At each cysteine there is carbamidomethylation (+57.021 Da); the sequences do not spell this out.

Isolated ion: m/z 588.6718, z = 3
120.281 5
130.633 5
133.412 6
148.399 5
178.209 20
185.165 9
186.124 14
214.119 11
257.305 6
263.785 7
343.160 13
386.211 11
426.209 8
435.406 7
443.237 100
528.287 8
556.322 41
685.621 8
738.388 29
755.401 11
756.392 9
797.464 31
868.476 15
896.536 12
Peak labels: 186.12 is a2+; 214.12 is b2+; 343.16 is b3+; 386.21 is y4+; 426.21 is y5-NH3+; 443.24 is y5+; 556.32 is y6+; 755.40 is b7+; 797.46 is y9+; 868.48 is b8+; 896.54 is y10+
Possible identities: {"NVEIAEVIVGAILGPGGR": 0.90}
Calculated monoisotopic mass: 1762.9941 Da
Error: -0.3 ppm
Bond coverage: 8 of 17
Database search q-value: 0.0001
Order not shown by the fragments: N1-V2, I4-V7, G10-I12, P15-R18

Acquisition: Species in the dataset: Spodoptera frugiperda and Trichoplusia ni. Conditions of this sample: strain: High Five; material: cells; extract: tryptic peptides, high pH reversed-phase prefractionated; method: MaxQuant Andromeda peak list, HCD FTMS. Proteins were proteolysed with trypsin. The software merged each recognised isotope cluster into one peak at charge 1.